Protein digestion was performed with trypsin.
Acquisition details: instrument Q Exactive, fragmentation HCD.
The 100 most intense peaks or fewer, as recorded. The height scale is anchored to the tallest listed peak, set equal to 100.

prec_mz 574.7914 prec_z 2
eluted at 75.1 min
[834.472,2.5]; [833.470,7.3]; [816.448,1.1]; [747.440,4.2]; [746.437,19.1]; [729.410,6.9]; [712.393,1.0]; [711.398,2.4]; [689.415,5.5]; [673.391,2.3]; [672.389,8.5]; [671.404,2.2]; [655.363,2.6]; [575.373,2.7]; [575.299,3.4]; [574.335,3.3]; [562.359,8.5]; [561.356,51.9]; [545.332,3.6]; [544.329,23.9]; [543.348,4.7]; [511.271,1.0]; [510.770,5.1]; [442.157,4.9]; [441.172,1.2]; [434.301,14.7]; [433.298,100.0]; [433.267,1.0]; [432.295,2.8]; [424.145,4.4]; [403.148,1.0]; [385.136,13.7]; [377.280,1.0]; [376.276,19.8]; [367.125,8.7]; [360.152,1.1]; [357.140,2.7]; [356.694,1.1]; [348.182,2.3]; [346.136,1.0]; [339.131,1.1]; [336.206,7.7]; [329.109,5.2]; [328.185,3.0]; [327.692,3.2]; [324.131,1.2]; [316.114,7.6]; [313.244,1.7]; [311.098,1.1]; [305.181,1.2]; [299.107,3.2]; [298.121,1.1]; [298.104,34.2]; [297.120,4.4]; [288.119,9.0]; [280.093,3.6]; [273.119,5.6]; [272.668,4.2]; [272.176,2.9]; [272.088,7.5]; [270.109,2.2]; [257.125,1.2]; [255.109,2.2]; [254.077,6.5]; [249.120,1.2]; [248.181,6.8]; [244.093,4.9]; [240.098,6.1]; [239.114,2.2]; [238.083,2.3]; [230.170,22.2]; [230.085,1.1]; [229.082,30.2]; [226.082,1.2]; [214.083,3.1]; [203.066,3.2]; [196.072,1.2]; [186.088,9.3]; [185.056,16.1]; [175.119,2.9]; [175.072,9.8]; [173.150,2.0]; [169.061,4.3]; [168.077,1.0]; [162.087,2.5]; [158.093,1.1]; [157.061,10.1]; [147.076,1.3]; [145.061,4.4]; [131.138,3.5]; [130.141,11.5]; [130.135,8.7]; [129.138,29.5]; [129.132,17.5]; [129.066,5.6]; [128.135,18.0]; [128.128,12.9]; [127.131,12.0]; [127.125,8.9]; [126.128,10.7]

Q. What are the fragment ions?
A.
- 376.276: y1 +K[+229.1629]
- 433.298: y2 +G
- 561.356: y3 +Q
- 689.415: y4 +Q
- 746.437: y5 +G
- 833.470: y6 +S
- 229.082: b2 +[+42.0106]-AD
- 316.114: b3 +S
- 403.148: b4 +S
- 543.348: y3-H2O
- 544.329: y3-NH3
- 671.404: y4-H2O
- 672.389: y4-NH3
- 729.410: y5-NH3
- 816.448: y6-NH3
- 298.104: b3-H2O
- 385.136: b4-H2O
- 442.157: b5-H2O
- 288.119: a3
- 145.061: internal SG
- 147.076: internal SS-CO
- 157.061: internal SS-H2O
- 158.093: internal GQ-CO
- 175.072: internal SS
- 185.056: internal DS-H2O
- 186.088: internal GQ
- 203.066: internal DS
- 255.109: internal SGQ-H2O
- 257.125: internal QQ
- 273.119: internal SGQ
- 360.152: internal SSGQ
- 230.170: cleaved tag
- 126.128: reporter ion
- 127.125: reporter ion
- 127.131: reporter ion
- 128.128: reporter ion
- 128.135: reporter ion
- 129.132: reporter ion
- 129.138: reporter ion
- 130.135: reporter ion
- 130.141: reporter ion
- 131.138: reporter ion
- 230.085: b2 isotope
- 299.107: b3-H2O isotope
- 377.280: y1 isotope
- 434.301: y2 isotope
- 545.332: y3-NH3 isotope
- 562.359: y3 isotope
- 673.391: y4-NH3 isotope
- 747.440: y5 isotope
- 834.472: y6 isotope

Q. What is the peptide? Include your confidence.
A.
  [+42.0106]-ADSSGQQGK[+229.1629] (firm, 99%)

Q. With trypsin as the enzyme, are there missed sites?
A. Missed sites: 0.

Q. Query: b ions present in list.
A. b2, b3 and b4.

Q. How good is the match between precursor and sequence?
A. The theoretical m/z is 574.7909, which gives an error of +0.9 ppm.

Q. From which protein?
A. Cysteine--tRNA ligase, cytoplasmic (CARS1, P49589), residues 2 to 10.